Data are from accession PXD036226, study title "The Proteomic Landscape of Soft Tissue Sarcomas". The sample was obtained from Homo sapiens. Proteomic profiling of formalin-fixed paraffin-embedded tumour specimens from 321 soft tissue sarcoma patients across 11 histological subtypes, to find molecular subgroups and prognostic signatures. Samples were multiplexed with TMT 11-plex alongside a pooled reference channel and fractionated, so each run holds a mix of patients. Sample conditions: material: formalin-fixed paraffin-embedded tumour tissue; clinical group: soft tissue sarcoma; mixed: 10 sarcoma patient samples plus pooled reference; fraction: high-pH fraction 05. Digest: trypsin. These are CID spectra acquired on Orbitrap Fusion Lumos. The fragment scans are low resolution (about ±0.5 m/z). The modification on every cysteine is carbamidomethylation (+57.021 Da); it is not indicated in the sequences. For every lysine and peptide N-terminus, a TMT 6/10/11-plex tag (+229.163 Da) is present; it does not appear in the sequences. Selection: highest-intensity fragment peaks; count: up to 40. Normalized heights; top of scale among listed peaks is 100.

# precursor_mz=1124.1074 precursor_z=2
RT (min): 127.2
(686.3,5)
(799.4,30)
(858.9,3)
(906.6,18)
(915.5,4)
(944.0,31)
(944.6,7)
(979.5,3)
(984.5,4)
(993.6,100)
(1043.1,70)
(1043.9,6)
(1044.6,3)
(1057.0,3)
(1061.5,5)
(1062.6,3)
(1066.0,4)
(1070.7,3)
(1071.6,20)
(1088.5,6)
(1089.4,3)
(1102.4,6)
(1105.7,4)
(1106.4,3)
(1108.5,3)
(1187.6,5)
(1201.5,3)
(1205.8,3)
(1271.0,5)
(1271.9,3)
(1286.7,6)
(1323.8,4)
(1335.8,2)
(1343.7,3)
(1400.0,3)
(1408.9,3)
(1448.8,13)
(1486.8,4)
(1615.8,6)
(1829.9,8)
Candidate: GCPAALPLSNLYETLGVVGS [0.90]
Mods: only the fixed ones; Calculated mass: 2246.1820 Da; Precursor mass error: +8.1 ppm; Intensity explained: 20%; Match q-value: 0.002; Source protein: Transforming growth factor-beta-induced protein ig-h3 (TGFBI, Q15582); Residues: 96-115; Organism: Homo sapiens; Precursor neutral mass: 2246.200 Da; Peptide ends: one end was not made by the enzyme; Order not fixed by the main ion series: G1-A5, P7-L11, E13-L15, G16-S20
Interpreted peaks:
686.3  b5
799.4  b6
906.6  y9-18
1323.8  b11
1448.8  y14
1486.8  b12
1829.9  b15